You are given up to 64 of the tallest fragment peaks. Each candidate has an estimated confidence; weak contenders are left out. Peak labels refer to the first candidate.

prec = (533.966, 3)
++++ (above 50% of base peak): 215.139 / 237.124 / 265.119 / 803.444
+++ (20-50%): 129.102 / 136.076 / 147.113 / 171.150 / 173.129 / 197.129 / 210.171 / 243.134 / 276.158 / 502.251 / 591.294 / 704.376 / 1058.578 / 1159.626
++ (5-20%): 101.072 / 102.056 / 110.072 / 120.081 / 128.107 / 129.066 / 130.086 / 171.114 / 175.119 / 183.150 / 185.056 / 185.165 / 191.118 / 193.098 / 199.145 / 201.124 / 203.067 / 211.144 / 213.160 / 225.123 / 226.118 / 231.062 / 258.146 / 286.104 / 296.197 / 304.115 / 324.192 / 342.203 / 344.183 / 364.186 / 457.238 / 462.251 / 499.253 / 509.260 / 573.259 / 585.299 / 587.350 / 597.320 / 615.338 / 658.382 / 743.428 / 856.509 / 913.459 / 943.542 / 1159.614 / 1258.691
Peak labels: 102.06 a1, 129.10 y1-H2O, 130.09 y1-NH3, 147.11 y1, 215.14 a2, 225.12 b2-H2O, 243.13 b2, 258.15 y2-H2O, 276.16 y2, 286.10 int TN(deam)S-H2O, 304.12 int TN(deam)S, 324.19 b3-H2O, 342.20 b3, 502.25 y4, 597.32 y5-H2O, 615.34 y5, 743.43 y6, 856.51 y7, 943.54 y8, 1058.58 y9, 1159.63 y10, 1258.69 y11
Top candidate: ELVVTN(deam)SIKLPEEK 0.99
Modifications: deamidation on N6
Chemical formula: C71H122N16O25
Bonds covered: 11 of 13
Protein match: Ribose-phosphate pyrophosphokinase (prs, P14193)
Location: 272-285
Residues whose order the peaks leave open: E1-L2, P11-E12

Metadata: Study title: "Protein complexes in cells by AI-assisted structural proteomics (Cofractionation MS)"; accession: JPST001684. In terms of species, the sample is from Bacillus subtilis subsp. subtilis str. 168. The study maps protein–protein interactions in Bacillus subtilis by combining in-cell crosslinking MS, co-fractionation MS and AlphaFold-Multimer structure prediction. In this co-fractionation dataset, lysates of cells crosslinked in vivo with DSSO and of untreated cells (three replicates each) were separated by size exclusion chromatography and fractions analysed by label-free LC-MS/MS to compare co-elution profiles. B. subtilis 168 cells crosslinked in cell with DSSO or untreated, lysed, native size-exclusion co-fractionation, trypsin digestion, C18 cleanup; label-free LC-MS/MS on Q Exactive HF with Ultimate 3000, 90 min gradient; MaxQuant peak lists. Sample details: strain: 168. The digest was prepared with trypsin.